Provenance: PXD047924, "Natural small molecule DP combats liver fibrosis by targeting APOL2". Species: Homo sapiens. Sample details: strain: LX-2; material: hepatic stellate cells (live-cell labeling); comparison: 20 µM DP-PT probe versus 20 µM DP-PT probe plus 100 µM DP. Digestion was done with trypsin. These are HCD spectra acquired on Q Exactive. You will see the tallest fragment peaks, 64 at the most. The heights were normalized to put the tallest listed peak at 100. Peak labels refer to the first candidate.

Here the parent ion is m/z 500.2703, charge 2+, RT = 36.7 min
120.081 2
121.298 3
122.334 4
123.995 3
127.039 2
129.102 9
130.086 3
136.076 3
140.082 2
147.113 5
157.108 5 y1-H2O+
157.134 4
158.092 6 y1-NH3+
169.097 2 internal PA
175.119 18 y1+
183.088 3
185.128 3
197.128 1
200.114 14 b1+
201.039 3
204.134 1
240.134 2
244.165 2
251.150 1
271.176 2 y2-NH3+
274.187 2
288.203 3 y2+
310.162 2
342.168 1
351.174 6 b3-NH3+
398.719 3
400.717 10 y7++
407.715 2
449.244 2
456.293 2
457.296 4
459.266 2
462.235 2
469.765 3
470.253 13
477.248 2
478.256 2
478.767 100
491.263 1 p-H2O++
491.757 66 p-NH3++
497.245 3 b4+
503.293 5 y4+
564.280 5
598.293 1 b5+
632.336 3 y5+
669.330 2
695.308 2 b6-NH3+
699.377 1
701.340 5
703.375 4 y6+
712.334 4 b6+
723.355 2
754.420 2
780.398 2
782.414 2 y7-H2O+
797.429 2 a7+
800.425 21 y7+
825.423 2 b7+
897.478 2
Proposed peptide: (carb)-RPAETNLR
Reliability: probable
Modified residues: carbamylation on the N-terminus | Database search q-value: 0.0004 | From protein: Glutamine synthetase (GLUL, P15104) | Residues: 107-114 | Taxon: Homo sapiens | Neutral mass: 998.526 Da | Residues the ladder does not order: none